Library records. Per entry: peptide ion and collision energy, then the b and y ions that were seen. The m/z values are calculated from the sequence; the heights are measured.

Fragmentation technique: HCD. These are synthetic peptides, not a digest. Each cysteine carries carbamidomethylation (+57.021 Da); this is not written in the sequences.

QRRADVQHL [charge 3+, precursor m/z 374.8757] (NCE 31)
  [132.102,8.5] <y1>
  [221.138,2.8] <b3²⁺>
  [256.656,1.6] <b4²⁺>
  [269.161,10.0] <y2>
  [285.167,1.2] <b2>
  [306.161,2.2] <y5²⁺>
  [314.170,100.0] <b5²⁺>
  [363.704,20.6] <b6²⁺>
  [397.219,1.4] <y3>
  [419.730,3.5] <y7²⁺>
  [427.733,69.1] <b7²⁺>
  [441.268,1.0] <b3>
  [496.263,8.5] <b8²⁺>
  [512.305,1.1] <b4>
  [611.315,4.8] <y5>
  [627.332,3.3] <b5>
  [726.401,3.6] <b6>
  [838.453,2.6] <y7>
  [854.459,4.1] <b7>

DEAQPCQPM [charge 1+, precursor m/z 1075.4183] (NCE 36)
  [150.058,43.5] <y1>
  [245.077,100.0] <b2>
  [247.111,44.2] <y2>
  [316.114,47.2] <b3>
  [375.170,26.0] <y3>
  [444.173,26.6] <b4>
  [535.200,9.2] <y4>
  [541.225,5.6] <b5>
  [632.253,84.5] <y5>
  [701.256,15.8] <b6>
  [829.315,10.8] <b7>

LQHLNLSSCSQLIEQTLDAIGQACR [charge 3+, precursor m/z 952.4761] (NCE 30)
  [175.119,5.4] <y1>
  [335.150,11.3] <y2>
  [379.209,10.4] <b3>
  [406.187,25.6] <y3>
  [492.293,6.4] <b4>
  [534.245,17.7] <y4>
  [591.267,100.0] <y5>
  [606.336,12.5] <b5>
  [634.806,23.2] <b11²⁺>
  [691.348,22.6] <b12²⁺>
  [704.351,35.9] <y6>
  [719.420,19.3] <b6>
  [775.388,49.5] <y7>
  [806.452,11.7] <b7>
  [890.415,76.2] <y8>
  [926.965,3.9] <b16²⁺>
  [1003.499,51.0] <y9>
  [1053.515,4.6] <b9>
  [1104.547,41.3] <y10>
  [1140.547,4.1] <b10>
  [1232.605,16.7] <y11>
  [1268.605,14.3] <b11>
  [1361.648,28.8] <y12>
  [1381.689,22.5] <b12>
  [1474.732,12.5] <y13>
  [1494.773,16.9] <b13>

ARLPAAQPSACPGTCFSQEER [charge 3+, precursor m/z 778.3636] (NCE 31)
  [175.119,26.2] <y1>
  [290.682,8.3] <b6²⁺>
  [304.162,6.5] <y2>
  [354.711,7.8] <b7²⁺>
  [509.319,11.2] <b5>
  [580.357,18.0] <b6>
  [605.761,41.9] <y10²⁺>
  [648.295,20.7] <y5>
  [685.777,6.4] <y11²⁺>
  [708.415,93.7] <b7>
  [795.363,21.6] <y6>
  [892.500,8.1] <b9>
  [955.394,26.1] <y7>
  [963.537,22.3] <b10>
  [1056.442,14.6] <y8>
  [1113.463,20.4] <y9>
  [1123.568,26.0] <b11>
  [1210.516,100.0] <y10>
  [1370.546,12.2] <y11>
  [1625.668,5.7] <y14>

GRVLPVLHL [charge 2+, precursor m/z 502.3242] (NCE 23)
  [132.102,0.5] <y1>
  [214.130,1.6] <b2>
  [262.171,0.5] <b5²⁺>
  [269.161,43.7] <y2>
  [311.705,0.5] <b6²⁺>
  [313.198,0.3] <b3>
  [368.247,2.4] <b7²⁺>
  [382.245,7.3] <y3>
  [426.282,5.3] <b4>
  [436.777,100.0] <b8²⁺>
  [523.335,0.3] <b5>
  [578.366,4.9] <y5>
  [622.404,12.1] <b6>
  [691.450,1.0] <y6>
  [735.488,71.2] <b7>
  [790.519,1.4] <y7>
  [872.547,0.9] <b8>

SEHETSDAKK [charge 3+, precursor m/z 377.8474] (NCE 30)
  [147.113,52.6] <y1>
  [173.626,100.0] <y3²⁺>
  [217.082,16.2] <b2>
  [231.140,5.2] <y4²⁺>
  [274.656,4.2] <y5²⁺>
  [275.208,33.1] <y2>
  [336.135,14.3] <b6²⁺>
  [346.245,46.7] <y3>
  [354.141,29.9] <b3>
  [458.230,38.3] <y8²⁺>
  [461.272,37.8] <y4>
  [483.183,27.9] <b4>
  [548.304,24.5] <y5>
  [584.231,18.2] <b5>
  [649.352,6.3] <y6>
  [778.394,16.1] <y7>
  [786.290,14.6] <b7>

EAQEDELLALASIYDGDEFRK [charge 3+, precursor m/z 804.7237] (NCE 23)
  [201.087,7.5] <b2>
  [329.146,11.5] <b3>
  [376.190,3.6] <y6²⁺>
  [458.188,5.4] <b4>
  [515.235,3.6] <y8²⁺>
  [571.777,3.5] <y9²⁺>
  [573.215,1.8] <b5>
  [579.325,3.5] <y4>
  [615.293,12.2] <y10²⁺>
  [650.812,22.3] <y11²⁺>
  [702.258,1.9] <b6>
  [707.354,29.9] <y12²⁺>
  [742.873,68.9] <y13²⁺>
  [751.373,5.5] <y6>
  [799.415,84.7] <y14²⁺>
  [855.957,51.0] <y15²⁺>
  [866.400,3.3] <y7>
  [920.478,60.8] <y16²⁺>
  [928.426,1.1] <b8>
  [977.991,100.0] <y17²⁺>
  [999.463,1.5] <b9>
  [1029.464,5.6] <y8>
  [1042.513,95.7] <y18²⁺>
  [1106.542,23.4] <y19²⁺>
  [1142.548,3.4] <y9>
  [1229.580,3.3] <y10>
  [1300.617,1.8] <y11>

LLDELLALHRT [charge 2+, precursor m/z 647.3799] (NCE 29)
  [120.066,0.6] <y1>
  [227.175,33.4] <b2>
  [276.167,20.8] <y2>
  [299.177,1.0] <y5²⁺>
  [342.202,26.9] <b3>
  [355.719,2.2] <y6²⁺>
  [412.261,5.2] <y7²⁺>
  [413.226,44.2] <y3>
  [471.245,51.3] <b4>
  [476.782,7.9] <y8²⁺>
  [526.310,43.9] <y4>
  [534.296,32.6] <y9²⁺>
  [584.329,24.5] <b5>
  [587.851,22.8] <b10²⁺>
  [590.838,26.9] <y10²⁺>
  [597.347,100.0] <y5>
  [697.413,6.6] <b6>
  [710.431,87.0] <y6>
  [768.450,9.7] <b7>
  [823.515,35.0] <y7>
  [881.534,2.4] <b8>
  [952.557,19.8] <y8>
  [1018.593,4.1] <b9>
  [1067.584,76.5] <y9>
  [1180.668,7.2] <y10>

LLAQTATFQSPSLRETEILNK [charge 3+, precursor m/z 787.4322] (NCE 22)
  [147.113,4.2] <y1>
  [227.175,58.4] <b2>
  [261.156,5.2] <y2>
  [298.213,19.1] <b3>
  [374.240,3.2] <y3>
  [426.271,12.9] <b4>
  [527.319,9.5] <b5>
  [598.356,6.6] <b6>
  [650.367,11.0] <y11²⁺>
  [693.883,16.2] <y12²⁺>
  [757.912,16.2] <y13²⁺>
  [757.920,16.2] <b14²⁺>
  [831.446,21.1] <y14²⁺>
  [881.970,58.5] <y15²⁺>
  [917.489,47.8] <y16²⁺>
  [968.013,66.9] <y17²⁺>
  [1032.042,31.7] <y18²⁺>
  [1067.561,100.0] <y19²⁺>
  [1124.103,6.6] <y20²⁺>

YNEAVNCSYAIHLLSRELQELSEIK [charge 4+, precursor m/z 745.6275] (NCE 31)
  [147.113,52.6] <y1>
  [260.197,49.3] <y2>
  [278.114,100.0] <b2>
  [389.239,5.5] <y3>
  [407.156,36.5] <b3>
  [476.271,17.2] <y4>
  [478.193,20.5] <b4>
  [565.653,6.6] <y14³⁺>
  [589.356,13.0] <y5>
  [681.381,10.5] <y17³⁺>
  [691.305,52.5] <b6>
  [710.392,13.3] <y18³⁺>
  [722.904,27.9] <y12²⁺>
  [763.735,21.5] <y19³⁺>
  [779.446,27.5] <y13²⁺>
  [801.749,31.5] <y20³⁺>
  [834.772,13.2] <y21³⁺>
  [846.457,6.7] <y7>
  [847.975,56.8] <y14²⁺>
  [858.451,13.0] <y22³⁺>
  [904.517,36.6] <y15²⁺>
  [907.438,11.5] <b23³⁺>
  [939.480,7.1] <y24³⁺>
  [940.036,44.1] <y16²⁺>
  [1021.568,40.4] <y17²⁺>
  [1065.084,53.3] <y18²⁺>
  [1088.583,5.9] <y9>
  [1145.099,28.0] <y19²⁺>
  [1202.120,37.5] <y20²⁺>

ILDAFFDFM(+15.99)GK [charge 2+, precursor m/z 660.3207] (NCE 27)
  [147.113,0.7] <y1>
  [204.134,3.8] <y2>
  [227.175,37.0] <b2>
  [342.202,29.3] <b3>
  [351.170,5.7] <y3>
  [413.239,9.8] <b4>
  [454.205,2.4] <y7²⁺>
  [489.723,0.6] <y8²⁺>
  [498.238,9.8] <y4>
  [547.237,0.3] <y9²⁺>
  [560.308,4.1] <b5>
  [603.779,2.7] <y10²⁺>
  [613.265,16.2] <y5>
  [707.376,0.8] <b6>
  [760.333,44.3] <y6>
  [822.403,0.5] <b7>
  [907.402,41.2] <y7>
  [969.472,0.4] <b8>
  [978.439,25.2] <y8>
  [1093.466,100.0] <y9>
  [1116.507,0.3] <b9>
  [1206.550,14.9] <y10>

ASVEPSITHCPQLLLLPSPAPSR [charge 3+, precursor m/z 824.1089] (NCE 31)
  [159.076,3.7] <b2>
  [175.119,7.6] <y1>
  [258.145,6.2] <b3>
  [359.204,7.6] <y3>
  [387.187,8.8] <b4>
  [527.294,11.2] <y5>
  [614.326,5.8] <y6>
  [654.306,5.4] <b12²⁺>
  [710.848,13.2] <b13²⁺>
  [711.378,100.0] <y7>
  [767.390,4.3] <b14²⁺>
  [824.462,41.3] <y8>
  [937.547,14.8] <y9>
  [1042.570,7.4] <y19²⁺>
  [1050.631,6.4] <y10>
  [1148.604,4.3] <b22²⁺>
  [1388.826,8.6] <y13>
  [1420.689,4.7] <b13>